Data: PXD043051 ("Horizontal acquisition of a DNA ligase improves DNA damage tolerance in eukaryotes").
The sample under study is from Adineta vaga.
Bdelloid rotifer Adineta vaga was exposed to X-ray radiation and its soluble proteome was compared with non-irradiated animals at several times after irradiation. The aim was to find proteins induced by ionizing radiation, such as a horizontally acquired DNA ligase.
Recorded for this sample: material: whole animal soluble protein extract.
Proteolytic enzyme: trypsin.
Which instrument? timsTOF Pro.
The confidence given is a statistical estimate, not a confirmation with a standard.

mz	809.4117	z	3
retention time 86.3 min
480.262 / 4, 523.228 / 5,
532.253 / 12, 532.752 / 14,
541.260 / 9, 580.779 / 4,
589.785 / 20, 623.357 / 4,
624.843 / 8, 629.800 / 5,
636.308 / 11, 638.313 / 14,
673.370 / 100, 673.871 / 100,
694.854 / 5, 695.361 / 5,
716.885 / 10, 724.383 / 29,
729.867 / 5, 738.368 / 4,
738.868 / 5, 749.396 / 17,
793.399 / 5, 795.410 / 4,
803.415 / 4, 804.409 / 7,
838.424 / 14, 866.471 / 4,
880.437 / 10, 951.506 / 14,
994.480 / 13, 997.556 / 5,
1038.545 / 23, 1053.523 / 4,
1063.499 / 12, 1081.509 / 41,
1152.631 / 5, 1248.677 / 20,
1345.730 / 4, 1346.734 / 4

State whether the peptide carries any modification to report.
Nope.

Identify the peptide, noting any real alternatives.
SSNPHILMNSPPISLNPFWFK
Estimated probability: 0.99
Alternative assignments: none

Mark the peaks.
- 673.871: y11++ M+1
- 673.370: y11++
- 1081.509: b10+
- 724.383: y5+
- 1038.545: y8+
- 589.785: b11++
- 1248.677: y10+
- 749.396: b7+
- 838.424: y6+
- 951.506: y7+
- 532.752: b10-NH3++
- 638.313: b12++
- 994.480: b9+
- 1063.499: b10-H2O+
- 532.253: b10-H2O++
- 636.308: b6+
- 880.437: b8+
- 716.885: y12++
- 541.260: b10++
- 624.843: y10++
- 523.228: b5+
- 695.361: b13++ M+1
- 629.800: b12-NH3++
- 694.854: b13++
- 738.868: b14++ M+1
- 738.368: b14++
- 580.779: b11-H2O++
- 480.262: y3+
- 803.415: precursor-H2O+++
- 1346.734: y11+ M+1
- 1345.730: y11+
- 1053.523: a10+

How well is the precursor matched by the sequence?
m/z (calc) = 809.4157; error = -4.9 ppm.

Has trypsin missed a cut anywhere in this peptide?
None.

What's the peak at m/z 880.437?
m/z 880.437 = b8+; the first 8 residues (SSNPHILM), charge 1+.